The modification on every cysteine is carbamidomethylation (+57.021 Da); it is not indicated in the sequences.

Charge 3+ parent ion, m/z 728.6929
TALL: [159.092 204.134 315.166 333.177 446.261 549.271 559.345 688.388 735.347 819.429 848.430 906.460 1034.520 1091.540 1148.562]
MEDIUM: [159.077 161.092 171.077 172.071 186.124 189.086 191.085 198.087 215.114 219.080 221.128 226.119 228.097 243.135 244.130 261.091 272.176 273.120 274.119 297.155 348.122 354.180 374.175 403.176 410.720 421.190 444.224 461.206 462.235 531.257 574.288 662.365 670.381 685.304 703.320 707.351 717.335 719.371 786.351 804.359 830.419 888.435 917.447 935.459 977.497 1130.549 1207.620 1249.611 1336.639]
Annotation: a2 = 159.077, immonium W = 159.092, int ST-CO = 161.092, int ST-H2O = 171.077, int GGG = 172.071, y2-H2O = 186.124, int ST = 189.086, int SM-CO = 191.085, y2 = 204.134, int SM = 219.080, int EL = 243.135, int DK = 244.130, int ME = 261.091, int TGGG = 273.120, int SW = 274.119, b3-H2O = 297.155, b3 = 315.166, y3 = 333.177, int SME = 348.122, int MEL = 374.175, int FSW-H2O = 403.176, int FSW = 421.190, b4-H2O = 444.224, y4 = 446.261, int SMEL = 461.206, b4 = 462.235, b5-H2O = 531.257, b5 = 549.271, y5 = 559.345, y6-H2O = 670.381, y6 = 688.388, a6 = 707.351, b6-H2O = 717.335, b6 = 735.347, b16-H2O++ = 804.359, y7 = 819.429, b7-H2O = 830.419, b7 = 848.430, y8 = 906.460, b8-H2O = 917.447, b8 = 935.459, y9 = 977.497, y10 = 1034.520, y11 = 1091.540, y12-H2O = 1130.549, y12 = 1148.562, y13 = 1249.611, y14 = 1336.639
Candidate: ADKFSWISTGGGASMELLEGK (0.99)
Molecular formula: C96H150N24O32S | Share of listed intensity explained: 89% | Cleavages seen: 17 of 20 | Taxon: Streptococcus mutans | Precursor neutral mass: 2183.057 Da | Residues whose order the peaks leave open: A1-K3, G20-K21

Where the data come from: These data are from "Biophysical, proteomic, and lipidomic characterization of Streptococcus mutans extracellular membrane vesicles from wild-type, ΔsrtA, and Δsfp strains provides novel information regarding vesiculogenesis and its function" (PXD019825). The sample under study is from Streptococcus mutans serotype C. The sample: material: cytoplasmic membrane; medium: Terleckyj defined medium; genotype: srtA deletion. Proteins were proteolysed with trypsin. Source instrument: Q Exactive HF.